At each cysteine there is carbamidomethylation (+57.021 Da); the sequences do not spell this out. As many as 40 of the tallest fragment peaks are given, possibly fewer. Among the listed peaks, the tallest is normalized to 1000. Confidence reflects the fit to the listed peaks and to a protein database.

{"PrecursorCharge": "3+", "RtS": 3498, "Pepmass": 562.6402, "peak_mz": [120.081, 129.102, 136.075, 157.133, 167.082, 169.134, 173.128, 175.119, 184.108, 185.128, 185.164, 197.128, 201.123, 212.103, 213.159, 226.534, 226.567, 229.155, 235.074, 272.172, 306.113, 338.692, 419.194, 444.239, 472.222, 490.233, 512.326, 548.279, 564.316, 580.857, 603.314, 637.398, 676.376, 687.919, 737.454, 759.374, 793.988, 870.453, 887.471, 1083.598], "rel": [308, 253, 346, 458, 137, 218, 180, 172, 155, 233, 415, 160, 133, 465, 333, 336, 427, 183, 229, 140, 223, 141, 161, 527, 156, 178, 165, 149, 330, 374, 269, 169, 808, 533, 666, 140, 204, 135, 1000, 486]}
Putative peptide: ALM[+15.9949]SAIPVPNPEFRK, 90%
Calculated monoisotopic mass: 1684.8971 Da
Precursor mass error: +1.0 ppm
Explained intensity: 54%
Backbone bonds with an ion: 6 of 14
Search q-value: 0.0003
Protein match: Peptide ABC transporter ATP-binding protein (CBS1_10015, A0ABX5QU85)
Taxon: Fervidobacterium changbaicum
Precursor neutral mass: 1684.899 Da
Stretches of unproven order: A1-L2, M3-S4, P7-V8, P9-N10, P11-K15
Fragment assignments:
y_7: 887.471
y_5: 676.376
y_7^2+: 444.239
y_9: 1083.598
internal PN: 212.103
a_2: 157.133
F immonium: 120.081
b_6: 603.314
y_1-18: 129.102
b_2: 185.128
internal M[+15.9949]S: 235.074
internal M[+15.9949]SA: 306.113
internal PV-28: 169.134
b_5: 490.233
b_4: 419.194
internal PV: 197.128
b_5-18: 472.222
internal PN-28: 184.108
y_5^2+: 338.692
y_7-17: 870.453

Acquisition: Origin (species): Fervidobacterium changbaicum. The protease here was trypsin. Mass spectrometer: Orbitrap Exploris 480.